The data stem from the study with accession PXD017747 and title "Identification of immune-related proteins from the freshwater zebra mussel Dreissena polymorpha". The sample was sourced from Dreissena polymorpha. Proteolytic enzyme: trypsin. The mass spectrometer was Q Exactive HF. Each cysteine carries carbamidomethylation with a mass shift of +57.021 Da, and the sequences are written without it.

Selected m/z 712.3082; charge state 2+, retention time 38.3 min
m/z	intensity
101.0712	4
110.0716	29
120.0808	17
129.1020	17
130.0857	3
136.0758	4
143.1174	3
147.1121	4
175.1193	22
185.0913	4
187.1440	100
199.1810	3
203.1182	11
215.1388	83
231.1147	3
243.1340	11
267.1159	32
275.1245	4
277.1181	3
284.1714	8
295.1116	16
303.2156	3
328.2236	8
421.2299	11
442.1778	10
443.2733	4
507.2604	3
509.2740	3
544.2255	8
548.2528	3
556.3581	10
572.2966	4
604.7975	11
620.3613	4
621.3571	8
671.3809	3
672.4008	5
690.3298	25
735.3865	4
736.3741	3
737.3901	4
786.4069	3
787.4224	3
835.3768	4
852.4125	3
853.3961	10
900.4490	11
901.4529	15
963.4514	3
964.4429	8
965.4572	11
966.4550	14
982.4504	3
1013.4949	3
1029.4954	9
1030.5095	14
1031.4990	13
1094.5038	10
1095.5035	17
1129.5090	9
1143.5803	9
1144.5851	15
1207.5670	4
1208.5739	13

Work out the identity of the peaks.
147.1121 is y1, 284.1714 is y2, 421.2299 is y3, 690.3298 is y6, 853.3961 is y7, 982.4504 is y8, 1129.5090 is y9, 295.1116 is b2, 442.1778 is b3, 129.1020 is y1-H2O, 130.0857 is y1-NH3, 835.3768 is y7-H2O, 231.1147 is b2-CH4SO, 267.1159 is a2, 544.2255 is int. PGDHH, 110.0716 is imm(H), 120.0808 is imm(F), 136.0758 is imm(Y)

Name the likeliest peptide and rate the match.
M[+15.9949]FFEYPGDHHK
Certainty: confident